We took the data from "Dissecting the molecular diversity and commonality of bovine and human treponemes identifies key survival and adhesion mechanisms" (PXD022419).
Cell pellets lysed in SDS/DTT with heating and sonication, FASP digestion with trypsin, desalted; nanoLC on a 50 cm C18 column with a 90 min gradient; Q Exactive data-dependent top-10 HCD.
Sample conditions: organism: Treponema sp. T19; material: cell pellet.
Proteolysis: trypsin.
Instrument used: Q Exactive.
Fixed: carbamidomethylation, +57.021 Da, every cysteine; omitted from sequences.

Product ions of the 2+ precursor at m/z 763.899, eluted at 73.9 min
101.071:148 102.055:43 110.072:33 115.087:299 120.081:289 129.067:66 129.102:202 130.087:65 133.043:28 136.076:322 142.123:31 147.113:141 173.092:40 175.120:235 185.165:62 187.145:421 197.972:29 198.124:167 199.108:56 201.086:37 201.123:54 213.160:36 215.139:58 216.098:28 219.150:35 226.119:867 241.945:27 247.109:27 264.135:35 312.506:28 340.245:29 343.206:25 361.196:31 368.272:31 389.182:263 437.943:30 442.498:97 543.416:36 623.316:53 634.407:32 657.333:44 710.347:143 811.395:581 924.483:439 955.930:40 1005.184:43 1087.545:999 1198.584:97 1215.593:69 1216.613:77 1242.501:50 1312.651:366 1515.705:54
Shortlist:
- TIPQYITSFTAER | firm
Molecular formula: C69H107N17O22; Theoretical neutral mass: 1525.7777 Da; Explained intensity: 75%; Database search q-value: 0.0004; Order not fixed by the main ion series: T1-I2, F9-E12
Interpreted peaks: 101.071 = immonium Q, 102.055 = immonium E, 120.081 = immonium F, 136.076 = immonium Y, 173.092 = internal TA, 175.120 = y1, 187.145 = a2, 198.124 = internal PQ-CO, 201.086 = internal AE, 215.139 = b2, 226.119 = internal PQ, 389.182 = internal PQY, 623.316 = y5, 710.347 = y6, 811.395 = y7, 924.483 = y8, 1087.545 = y9, 1198.584 = y10-NH3, 1215.593 = y10, 1312.651 = y11